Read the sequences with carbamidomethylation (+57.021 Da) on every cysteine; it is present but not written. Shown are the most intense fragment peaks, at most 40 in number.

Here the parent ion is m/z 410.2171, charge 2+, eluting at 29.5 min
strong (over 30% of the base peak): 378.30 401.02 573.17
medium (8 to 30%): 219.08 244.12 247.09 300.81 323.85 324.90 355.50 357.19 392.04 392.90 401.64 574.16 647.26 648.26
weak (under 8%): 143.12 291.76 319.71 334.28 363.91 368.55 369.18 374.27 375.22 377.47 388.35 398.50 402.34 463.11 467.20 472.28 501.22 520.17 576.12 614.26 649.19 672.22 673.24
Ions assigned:
219.08  a2
244.12  y2
247.09  b2
357.19  y3
401.02  precursor-18^2
463.11  b4
472.28  y4
573.17  y5
574.16  y5 iso1
576.12  b5
672.22  y6
Peptide: M(+15.99)VTDLPK - firm
Modified residues: oxidation on M1 | Formula: C35H62N8O12S | Intensity explained: 36% | Bond coverage: 5 of 6 | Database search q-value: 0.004 | Source protein: Chaperonin GroEL (groEL, P0A6F7) | Precursor neutral mass: 818.420 Da | Specificity: one end was not made by the enzyme | Residues whose order the peaks leave open: P6-K7

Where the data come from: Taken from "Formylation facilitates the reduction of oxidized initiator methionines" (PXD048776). Biological source: Escherichia coli. Conditions of this sample: method: C18 nanoLC, Orbitrap Fusion Lumos, positive mode, DDA CID. Digestion: trypsin. Dissociation method: CID. Fragment m/z values are accurate only to about 0.5.